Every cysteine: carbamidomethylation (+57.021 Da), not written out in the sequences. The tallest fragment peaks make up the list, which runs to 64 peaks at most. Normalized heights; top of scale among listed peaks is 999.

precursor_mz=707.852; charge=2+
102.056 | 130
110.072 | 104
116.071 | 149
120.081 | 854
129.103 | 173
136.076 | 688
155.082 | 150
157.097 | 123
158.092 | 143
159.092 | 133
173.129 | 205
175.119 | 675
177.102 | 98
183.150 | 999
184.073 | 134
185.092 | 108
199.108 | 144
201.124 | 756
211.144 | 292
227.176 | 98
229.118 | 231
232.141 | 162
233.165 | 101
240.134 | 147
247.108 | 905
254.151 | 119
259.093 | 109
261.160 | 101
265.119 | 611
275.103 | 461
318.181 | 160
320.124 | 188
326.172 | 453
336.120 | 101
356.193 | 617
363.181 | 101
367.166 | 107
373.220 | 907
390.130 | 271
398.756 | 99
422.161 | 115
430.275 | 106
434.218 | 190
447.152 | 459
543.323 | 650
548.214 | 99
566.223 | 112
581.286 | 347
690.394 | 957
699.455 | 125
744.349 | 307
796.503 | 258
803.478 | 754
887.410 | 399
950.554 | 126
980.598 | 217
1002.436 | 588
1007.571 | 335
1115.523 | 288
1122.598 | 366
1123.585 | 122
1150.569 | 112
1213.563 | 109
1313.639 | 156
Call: EYDGFLFGIPTR (0.99)
Monoisotopic mass: 1413.6929 Da
Matched intensity: 57%
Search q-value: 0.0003
Protein's organism: Neurospora crassa
Matched peaks:
102.056 a1+
120.081 Imm-F
136.076 Imm-Y
158.092 y1-NH3+
175.119 y1+
183.150 internal IP-CO
199.108 internal PT
211.144 internal IP
233.165 internal FL-CO
261.160 internal FL
265.119 a2+
275.103 b2-H2O+
318.181 internal GFL
320.124 internal DGF
336.120 internal YDG
356.193 y3-NH3+
373.220 y3+
390.130 b3-H2O+
447.152 b4-H2O+
543.323 y5+
690.394 y6+
803.478 y7+
950.554 y8+
1007.571 y9+
1122.598 y10+

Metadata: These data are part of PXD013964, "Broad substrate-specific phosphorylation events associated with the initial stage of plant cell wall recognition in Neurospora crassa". Species: Neurospora crassa. Recorded for this sample: strain: FGSC 2489; genotype: wild type; medium: Vogel's salts, pre-grown on 2% sucrose; treatment: D-galacturonic acid + L-rhamnose; dose: 1 mM each; time: 2 minute. Digestion protease: trypsin. Acquisition instrument: Q Exactive.